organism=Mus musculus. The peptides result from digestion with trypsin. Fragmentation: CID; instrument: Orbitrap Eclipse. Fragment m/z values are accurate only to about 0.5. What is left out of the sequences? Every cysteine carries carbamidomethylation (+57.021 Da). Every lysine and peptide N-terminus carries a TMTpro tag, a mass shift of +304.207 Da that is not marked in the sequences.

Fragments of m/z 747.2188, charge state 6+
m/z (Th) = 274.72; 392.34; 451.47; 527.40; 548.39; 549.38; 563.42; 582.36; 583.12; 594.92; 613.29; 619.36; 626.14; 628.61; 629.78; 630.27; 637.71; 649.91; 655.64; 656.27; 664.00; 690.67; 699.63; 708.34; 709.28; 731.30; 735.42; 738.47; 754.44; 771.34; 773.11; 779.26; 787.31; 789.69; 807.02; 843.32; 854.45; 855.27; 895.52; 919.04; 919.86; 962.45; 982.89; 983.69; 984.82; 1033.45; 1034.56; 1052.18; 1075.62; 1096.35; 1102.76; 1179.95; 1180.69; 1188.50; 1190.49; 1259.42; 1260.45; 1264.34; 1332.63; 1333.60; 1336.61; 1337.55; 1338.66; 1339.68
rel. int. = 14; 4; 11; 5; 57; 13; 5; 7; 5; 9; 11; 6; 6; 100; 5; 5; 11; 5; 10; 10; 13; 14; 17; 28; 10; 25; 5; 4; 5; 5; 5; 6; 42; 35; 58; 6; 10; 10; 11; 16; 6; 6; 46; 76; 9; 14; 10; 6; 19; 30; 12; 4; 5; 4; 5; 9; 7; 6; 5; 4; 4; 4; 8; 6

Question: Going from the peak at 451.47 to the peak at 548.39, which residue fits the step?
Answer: The residue mass of proline (P) is 97.05, which matches the gap of 96.92.

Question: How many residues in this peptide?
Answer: The peptide has 37 residues.

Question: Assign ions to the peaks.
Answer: 451.47 y1, 548.39 y2, 274.72 y2²⁺, 619.36 y3, 628.61 y11²⁺, 664.00 y12²⁺, 699.63 y13²⁺, 731.30 b4, 582.36 b5²⁺, 626.14 b6²⁺, 690.67 b7²⁺, 754.44 b9²⁺, 854.45 b11²⁺, 919.04 b12²⁺, 982.89 b13²⁺, 1264.34 b19²⁺, 1096.35 y21²⁺ or b15²⁺, 549.38 y2 M+1

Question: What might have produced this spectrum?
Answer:
- AEPEKSEGAAEEQPEPAPAPEQEAAAPGPAAGGEAPK, 0.99

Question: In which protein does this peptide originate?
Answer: Brain acid soluble protein 1 (Basp1, Q91XV3), residues 87 to 123.

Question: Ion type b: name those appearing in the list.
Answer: b4, b5, b6, b7, b9, b11, b12, b13 and b19.

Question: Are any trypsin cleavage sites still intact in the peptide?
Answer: The enzyme failed to cut after K5, giving a count of 1.